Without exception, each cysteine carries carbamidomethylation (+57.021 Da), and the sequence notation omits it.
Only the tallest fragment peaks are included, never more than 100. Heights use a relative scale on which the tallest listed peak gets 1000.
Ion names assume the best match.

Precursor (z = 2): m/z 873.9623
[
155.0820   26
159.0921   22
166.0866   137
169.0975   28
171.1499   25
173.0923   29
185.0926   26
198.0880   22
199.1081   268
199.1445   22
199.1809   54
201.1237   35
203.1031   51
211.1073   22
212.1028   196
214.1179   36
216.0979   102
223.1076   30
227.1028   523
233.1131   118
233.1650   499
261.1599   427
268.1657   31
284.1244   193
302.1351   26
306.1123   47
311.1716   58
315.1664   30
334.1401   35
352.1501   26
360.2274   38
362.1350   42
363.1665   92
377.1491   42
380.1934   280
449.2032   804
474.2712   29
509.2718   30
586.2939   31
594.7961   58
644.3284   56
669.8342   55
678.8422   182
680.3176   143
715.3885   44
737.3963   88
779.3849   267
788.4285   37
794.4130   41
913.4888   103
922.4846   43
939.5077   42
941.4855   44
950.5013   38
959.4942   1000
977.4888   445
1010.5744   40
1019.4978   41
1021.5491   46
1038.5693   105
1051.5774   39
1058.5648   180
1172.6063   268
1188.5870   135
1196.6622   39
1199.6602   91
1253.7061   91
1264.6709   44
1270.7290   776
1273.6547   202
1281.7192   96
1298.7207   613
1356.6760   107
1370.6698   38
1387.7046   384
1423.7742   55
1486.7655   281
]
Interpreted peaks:
- 166.0866: y1
- 223.1076: y2
- 352.1501: y3
- 449.2032: y4
- 959.4942: y9
- 1058.5648: y10
- 1172.6063: y11
- 1273.6547: y12
- 1387.7046: y13
- 1486.7655: y14
- 261.1599: b2
- 360.2274: b3
- 474.2712: b4
- 788.4285: b7
- 1199.6602: b11
- 1298.7207: b12
- 334.1401: y3-H2O
- 941.4855: y9-H2O
- 1370.6698: y13-NH3
- 233.1650: a2
- 1270.7290: a12
- 198.0880: int(NT-H2O)
- 199.1081: int(PE-CO)
- 214.1179: int(VN)
- 216.0979: int(NT)
- 227.1028: int(PE)
- 284.1244: int(PEG)
- 311.1716: int(NVP)
- 315.1664: int(VNT)
First choice: FIVNTNVPRASVPEGF 99%
Modified residues: none
Chemical formula: C80H123N21O23
Share of listed intensity explained: 66%
Protein match: Macrophage migration inhibitory factor (Mif, P34884)
Residues whose order the peaks leave open: F1-I2, P8-S11

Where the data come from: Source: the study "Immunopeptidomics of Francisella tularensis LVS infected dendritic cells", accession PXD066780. No protease was used to prepare these peptides. MS used: Q Exactive.